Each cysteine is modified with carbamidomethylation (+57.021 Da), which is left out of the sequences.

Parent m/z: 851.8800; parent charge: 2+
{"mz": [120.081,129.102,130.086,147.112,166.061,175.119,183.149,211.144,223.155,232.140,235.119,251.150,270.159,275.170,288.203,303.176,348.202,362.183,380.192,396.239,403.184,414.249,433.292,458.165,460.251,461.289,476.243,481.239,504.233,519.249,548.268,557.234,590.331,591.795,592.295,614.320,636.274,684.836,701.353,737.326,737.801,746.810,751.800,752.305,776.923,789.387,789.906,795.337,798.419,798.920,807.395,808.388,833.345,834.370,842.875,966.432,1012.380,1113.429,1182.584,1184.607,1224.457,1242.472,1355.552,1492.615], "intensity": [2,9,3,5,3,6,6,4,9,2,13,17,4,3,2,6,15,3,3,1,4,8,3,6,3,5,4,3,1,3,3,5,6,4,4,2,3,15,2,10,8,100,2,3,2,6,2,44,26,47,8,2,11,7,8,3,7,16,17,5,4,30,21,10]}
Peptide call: IPHLETCDTCGGSGAK
Confidence: 99%
PTMs: only the fixed ones
Theoretical neutral mass: 1701.7451 Da
Intensity explained: 63%
Cleavages seen: 11 of 15
Residues whose order the peaks leave open: C7-D8, G11-S13, G14-A15
What each peak is: y1-H2O+ at 129.10 | y1-NH3+ at 130.09 | y1+ at 147.11 | a2+ at 183.15 | b2+ at 211.14 | HL-CO internal at 223.16 | PH internal at 235.12 | HL internal at 251.15 | y3+ at 275.17 | b3+ at 348.20 | HLE-H2O internal at 362.18 | HLE internal at 380.19 | a4+ at 433.29 | b4+ at 461.29 | y6+ at 476.24 | HLET internal at 481.24 | b5+ at 590.33 | y7+ at 636.27 | y8+ at 737.33 | y14-H2O++ at 737.80 | y14++ at 746.81 | y15++ at 795.34 | parent-H2O++ at 842.88 | b8+ at 966.43 | y10+ at 1012.38 | y11+ at 1113.43 | y12-H2O+ at 1224.46 | y12+ at 1242.47 | y13+ at 1355.55 | y14+ at 1492.62

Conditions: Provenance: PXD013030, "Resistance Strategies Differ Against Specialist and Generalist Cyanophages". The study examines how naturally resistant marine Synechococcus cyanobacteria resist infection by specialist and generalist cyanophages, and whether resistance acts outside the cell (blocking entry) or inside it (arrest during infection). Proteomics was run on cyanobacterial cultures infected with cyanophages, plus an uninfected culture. The digesting enzyme was trypsin. Spectra were acquired by HCD fragmentation; the instrument was Q Exactive.